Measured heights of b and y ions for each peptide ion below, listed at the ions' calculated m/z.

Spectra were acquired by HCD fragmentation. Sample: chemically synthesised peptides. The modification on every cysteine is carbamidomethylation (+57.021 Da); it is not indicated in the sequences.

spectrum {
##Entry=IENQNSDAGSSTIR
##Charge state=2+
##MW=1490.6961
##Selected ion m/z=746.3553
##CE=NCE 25
* 175.1190 : 18 "y1"
* 243.1339 : 43 "b2"
* 288.2030 : 9 "y2"
* 357.1768 : 20 "b3"
* 389.2507 : 11 "y3"
* 476.2827 : 20 "y4"
* 485.2354 : 23 "b4"
* 563.3148 : 16 "y5"
* 568.2706 : 9 "y11++"
* 599.2784 : 18 "b5"
* 620.3362 : 64 "y6"
* 625.2920 : 100 "y12++"
* 686.3104 : 7 "b6"
* 689.8133 : 18 "y13++"
* 691.3734 : 43 "y7"
* 801.3373 : 9 "b7"
* 806.4003 : 41 "y8"
* 872.3745 : 5 "b8"
* 893.4323 : 57 "y9"
* 1007.4752 : 66 "y10"
* 1135.5338 : 18 "y11"
* 1249.5768 : 25 "y12"
* 1378.6194 : 2 "y13"
}

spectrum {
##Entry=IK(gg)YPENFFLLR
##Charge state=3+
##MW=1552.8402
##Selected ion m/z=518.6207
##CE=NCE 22
* 175.1190 : 5 "y1"
* 201.1472 : 2 "y3++"
* 274.6814 : 10 "y4++"
* 288.2030 : 20 "y2"
* 308.6763 : 4 "b4++"
* 348.2156 : 12 "y5++"
* 356.2292 : 8 "b2"
* 373.1976 : 13 "b5++"
* 401.2871 : 79 "y3"
* 405.2371 : 8 "y6++"
* 430.2191 : 22 "b6++"
* 503.7533 : 21 "b7++"
* 518.2847 : 15 "y8++"
* 519.2925 : 23 "b3"
* 548.3555 : 100 "y4"
* 577.2875 : 5 "b8++"
* 599.8164 : 10 "y9++"
* 616.3453 : 2 "b4"
* 633.8295 : 2 "b9++"
* 695.4239 : 30 "y5"
* 720.8853 : 3 "y10++"
* 745.3879 : 23 "b5"
* 809.4669 : 20 "y6"
* 859.4308 : 45 "b6"
* 1006.4993 : 12 "b7"
}

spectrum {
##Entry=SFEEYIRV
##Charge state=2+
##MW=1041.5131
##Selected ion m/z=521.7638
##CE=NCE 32
* 118.0863 : 5 "y1"
* 235.1077 : 26 "b2"
* 274.1874 : 13 "y2"
* 275.6710 : 2 "y4++"
* 364.1503 : 3 "b3"
* 387.2714 : 10 "y3"
* 493.1929 : 2 "b4"
* 550.3348 : 24 "y4"
* 679.3774 : 47 "y5"
* 808.4199 : 100 "y6"
* 955.4883 : 2 "y7"
}

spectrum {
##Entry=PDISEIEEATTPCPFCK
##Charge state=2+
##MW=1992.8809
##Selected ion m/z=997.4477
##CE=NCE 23
* 213.0870 : 10 "b2"
* 307.1435 : 10 "y2"
* 326.1711 : 20 "b3"
* 542.2457 : 30 "b5"
* 551.2646 : 30 "y4"
* 655.3297 : 40 "b6"
* 784.3723 : 20 "b7"
* 808.3480 : 100 "y6"
* 909.3958 : 50 "y7"
* 913.4149 : 30 "b8"
* 984.4520 : 30 "b9"
* 1010.4434 : 40 "y8"
* 1081.4805 : 30 "y9"
* 1085.4998 : 30 "b10"
* 1186.5474 : 20 "b11"
* 1210.5231 : 20 "y10"
* 1339.5657 : 40 "y11"
* 1452.6498 : 10 "y12"
}